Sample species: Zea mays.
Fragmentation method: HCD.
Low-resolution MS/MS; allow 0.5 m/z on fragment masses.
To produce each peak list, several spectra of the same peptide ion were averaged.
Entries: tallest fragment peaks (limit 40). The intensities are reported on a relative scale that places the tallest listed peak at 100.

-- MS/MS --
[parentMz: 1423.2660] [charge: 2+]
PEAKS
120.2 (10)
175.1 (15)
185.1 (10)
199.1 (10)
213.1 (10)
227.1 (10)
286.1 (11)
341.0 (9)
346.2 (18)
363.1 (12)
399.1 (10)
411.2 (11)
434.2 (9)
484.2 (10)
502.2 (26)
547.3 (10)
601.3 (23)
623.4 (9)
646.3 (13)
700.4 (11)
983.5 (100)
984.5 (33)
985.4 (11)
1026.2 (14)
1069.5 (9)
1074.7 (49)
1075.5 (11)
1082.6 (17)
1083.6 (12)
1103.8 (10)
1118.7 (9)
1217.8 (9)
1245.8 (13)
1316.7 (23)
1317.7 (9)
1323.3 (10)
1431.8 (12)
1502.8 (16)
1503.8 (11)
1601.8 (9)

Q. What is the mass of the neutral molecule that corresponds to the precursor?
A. 2844.517 Da [(m/z − 1.00728) × 2].

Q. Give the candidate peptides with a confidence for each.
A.
#1 LLDGLEGPPPAALVADAYVPWVVGVGNR: 99%

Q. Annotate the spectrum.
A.
y1	175.1
a2	199.1
b2	227.1
y3	346.2
b4	399.1
a5 or y5-H2O	484.2
y5	502.2
y6	601.3
b6-H2O	623.4
y7	700.4
y9	983.5
y9 isotope	984.5
y20++	1026.2
y21++	1074.7
y10	1082.6
y10 isotope	1083.6
y11	1245.8
y12	1316.7
y12 isotope	1317.7
y13	1431.8
y14	1502.8
y14 isotope	1503.8
y15	1601.8

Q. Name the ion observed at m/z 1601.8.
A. m/z 1601.8 corresponds to y15, i.e. the last 15 residues (VADAYVPWVVGVGNR), charge 1+.

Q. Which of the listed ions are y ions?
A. y1, y3, y5, y6, y7, y9, y10, y11, y12, y13, y14, y15, y20 and y21.